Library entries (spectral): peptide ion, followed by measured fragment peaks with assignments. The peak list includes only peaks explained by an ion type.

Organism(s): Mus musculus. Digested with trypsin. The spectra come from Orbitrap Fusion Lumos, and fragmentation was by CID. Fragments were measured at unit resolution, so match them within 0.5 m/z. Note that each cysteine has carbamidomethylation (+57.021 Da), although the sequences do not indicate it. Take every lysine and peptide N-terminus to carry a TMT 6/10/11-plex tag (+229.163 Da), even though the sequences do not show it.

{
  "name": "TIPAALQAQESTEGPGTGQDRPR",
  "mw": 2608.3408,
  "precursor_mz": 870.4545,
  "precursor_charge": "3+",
  "msms": {"331.3": [13, "b1"], "428.3": [25, "y3"], "444.4": [16, "b2"], "521.0": [42, "y10^2+"], "612.4": [7, "b4"], "679.6": [21, "y13^2+"], "683.4": [18, "b5"], "684.4": [6, "b5 M+1"], "796.4": [13, "b6"], "843.8": [6, "y16^2+"], "924.5": [14, "b7"], "925.7": [6, "b7 M+1"], "995.5": [8, "b8"], "1023.5": [9, "y10-NH3"], "1084.0": [100, "y21^2+"], "1140.4": [22, "y22^2+"], "1170.0": [17, "b21^2+"], "1218.3": [13, "b22^2+"], "1252.8": [10, "b10"], "1570.0": [11, "b13"]}
}
How sure: 99%

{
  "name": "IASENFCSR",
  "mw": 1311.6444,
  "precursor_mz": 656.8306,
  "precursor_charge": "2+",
  "msms": {"315.3": [11, "a1"], "343.3": [19, "b1"], "414.4": [13, "b2"], "501.4": [9, "b3"], "630.3": [38, "b4"], "647.9": [100, "precursor-H2O^2+"], "683.3": [26, "y5"], "744.4": [17, "b5"], "891.6": [19, "b6"], "899.3": [18, "y7"], "970.4": [51, "y8"], "1051.6": [11, "b7"], "1138.6": [9, "b8"]}
}
How sure: 99%